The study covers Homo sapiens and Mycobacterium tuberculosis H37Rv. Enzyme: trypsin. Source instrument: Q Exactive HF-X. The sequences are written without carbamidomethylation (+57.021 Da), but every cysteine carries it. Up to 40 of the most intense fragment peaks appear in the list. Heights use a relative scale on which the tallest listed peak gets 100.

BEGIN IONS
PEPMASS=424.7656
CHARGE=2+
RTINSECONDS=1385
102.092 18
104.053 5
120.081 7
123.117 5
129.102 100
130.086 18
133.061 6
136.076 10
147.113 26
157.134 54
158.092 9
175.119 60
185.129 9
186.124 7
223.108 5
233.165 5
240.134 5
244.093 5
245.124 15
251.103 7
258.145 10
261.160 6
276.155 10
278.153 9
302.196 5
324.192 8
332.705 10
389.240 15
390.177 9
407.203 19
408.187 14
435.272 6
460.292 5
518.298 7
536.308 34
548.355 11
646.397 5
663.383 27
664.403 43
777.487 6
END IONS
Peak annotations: 120.081 imm. F | 129.102 y1-H2O | 130.086 y1-NH3 | 147.113 y1 | 157.134 a2 | 185.129 b2 | 233.165 internal FL-CO | 258.145 y2-H2O | 261.160 internal FL | 276.155 y2 | 324.192 y5-NH3²⁺ | 332.705 y5²⁺ | 389.240 y3 | 460.292 b4 | 518.298 y4-H2O | 536.308 y4 | 646.397 y5-H2O | 664.403 y5
Possible peptides:
1) LAKFLEK [98%]
Chemical formula: C41H69N9O10
Monoisotopic mass: 847.5167 Da
Explained intensity: 59%
Observed mass: 847.517 Da
Residues whose order the peaks leave open: L1-A2